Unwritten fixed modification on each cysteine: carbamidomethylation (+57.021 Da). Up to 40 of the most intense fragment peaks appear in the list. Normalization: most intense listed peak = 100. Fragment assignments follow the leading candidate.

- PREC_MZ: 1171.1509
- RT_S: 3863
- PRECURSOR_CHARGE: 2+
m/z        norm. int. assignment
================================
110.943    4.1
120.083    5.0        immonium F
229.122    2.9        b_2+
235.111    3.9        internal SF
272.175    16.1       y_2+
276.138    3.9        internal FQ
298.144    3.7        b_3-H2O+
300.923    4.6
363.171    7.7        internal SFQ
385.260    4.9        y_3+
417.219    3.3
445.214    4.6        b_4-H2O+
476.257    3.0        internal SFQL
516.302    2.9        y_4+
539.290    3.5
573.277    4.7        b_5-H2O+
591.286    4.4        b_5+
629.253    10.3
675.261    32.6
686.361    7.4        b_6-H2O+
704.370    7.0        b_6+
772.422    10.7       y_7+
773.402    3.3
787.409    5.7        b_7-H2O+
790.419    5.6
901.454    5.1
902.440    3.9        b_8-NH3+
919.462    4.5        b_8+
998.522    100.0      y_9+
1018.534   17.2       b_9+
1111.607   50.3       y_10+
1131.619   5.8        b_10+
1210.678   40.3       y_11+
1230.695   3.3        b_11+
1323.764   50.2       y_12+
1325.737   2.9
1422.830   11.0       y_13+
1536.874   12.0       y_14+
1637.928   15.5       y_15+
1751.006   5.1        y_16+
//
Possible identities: {"EVSFQLTNVIVLPEGQAMLPR": 0.99}
Chemical formula: C105H173N27O31S
Explained intensity: 85%
Backbone bonds with an ion: 13 of 20
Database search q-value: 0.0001
Protein match: Actin-like protein N-terminal domain-containing protein (CKN69_04930, A0A2R8A3S3)
Position in protein: 143-163
Order not shown by the fragments: E1-V2, S3-Q5, P13-E14, G15-A17, P20-R21

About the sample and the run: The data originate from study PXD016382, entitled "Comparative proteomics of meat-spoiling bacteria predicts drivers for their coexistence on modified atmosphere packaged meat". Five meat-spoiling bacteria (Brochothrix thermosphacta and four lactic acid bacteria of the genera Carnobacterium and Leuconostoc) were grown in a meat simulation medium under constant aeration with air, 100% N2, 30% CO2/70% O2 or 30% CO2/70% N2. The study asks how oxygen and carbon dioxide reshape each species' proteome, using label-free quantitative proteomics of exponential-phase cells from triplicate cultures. For digestion, trypsin was used. The peptide ions were fragmented by HCD; the mass spectrometer was Q Exactive HF-X.